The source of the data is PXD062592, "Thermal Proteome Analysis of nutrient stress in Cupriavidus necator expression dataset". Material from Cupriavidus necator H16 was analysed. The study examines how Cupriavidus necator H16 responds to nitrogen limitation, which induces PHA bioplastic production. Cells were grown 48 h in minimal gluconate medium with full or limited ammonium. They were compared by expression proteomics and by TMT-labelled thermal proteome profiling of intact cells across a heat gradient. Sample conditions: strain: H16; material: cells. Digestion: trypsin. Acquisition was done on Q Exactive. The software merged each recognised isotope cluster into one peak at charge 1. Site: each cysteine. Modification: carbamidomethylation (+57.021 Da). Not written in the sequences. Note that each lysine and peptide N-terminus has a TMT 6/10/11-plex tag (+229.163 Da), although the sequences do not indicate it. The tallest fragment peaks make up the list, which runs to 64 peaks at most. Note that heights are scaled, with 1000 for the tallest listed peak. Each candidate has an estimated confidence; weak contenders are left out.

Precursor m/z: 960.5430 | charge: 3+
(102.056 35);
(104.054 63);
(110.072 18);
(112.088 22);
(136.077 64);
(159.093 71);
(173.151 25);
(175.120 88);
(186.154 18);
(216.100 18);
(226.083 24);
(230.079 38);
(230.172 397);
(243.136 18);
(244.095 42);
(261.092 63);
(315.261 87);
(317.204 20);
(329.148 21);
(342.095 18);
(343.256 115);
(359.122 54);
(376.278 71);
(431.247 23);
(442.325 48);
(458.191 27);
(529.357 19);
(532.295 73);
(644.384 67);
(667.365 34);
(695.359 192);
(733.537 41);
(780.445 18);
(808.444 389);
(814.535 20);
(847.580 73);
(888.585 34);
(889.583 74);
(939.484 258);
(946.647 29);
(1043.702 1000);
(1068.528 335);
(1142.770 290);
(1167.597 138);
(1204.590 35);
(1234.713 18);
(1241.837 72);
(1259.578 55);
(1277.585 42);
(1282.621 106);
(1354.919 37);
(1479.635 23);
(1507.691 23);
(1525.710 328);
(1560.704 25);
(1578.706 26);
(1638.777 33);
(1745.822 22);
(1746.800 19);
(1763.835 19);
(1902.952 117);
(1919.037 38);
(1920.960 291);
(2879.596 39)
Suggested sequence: SNTYLMEVDNELVVPVNKK - 99%
Mods: only the fixed ones
Chemical formula: C120[13C]12H218N27[15N]3O38S
Calculated mass: 2878.6083 Da
Precursor error: -0.4 ppm
Backbone bonds with an ion: 17 of 18
Protein match: Cytochrome c oxidase subunit 2 (ctaC, Q0KES8)
Residues: 174-192
Protein's organism: Cupriavidus necator
Order taken from the database: N10-E11
Annotation:
mz,ion
1043.702,y5
230.172,whole tag
808.444,b5
1068.528,b7
1525.710,b11
1142.770,y6
939.484,b6
695.359,b4
1167.597,b8
1282.621,b9
532.295,b3
847.580,y3
1241.837,y7
376.278,y1
136.077,Y immonium
261.092,internal-ME
104.054,M immonium
359.122,internal-DNE
244.095,internal-NE
733.537,y2
230.079,internal-DN
1354.919,y8
102.056,E immonium
667.365,a4
946.647,y4
458.191,internal-EVDN
226.083,internal-NE-18
1507.691,b11-18
431.247,b2
329.148,internal-VDN
317.204,b1
780.445,a5
216.100,internal-NT
243.136,internal-EL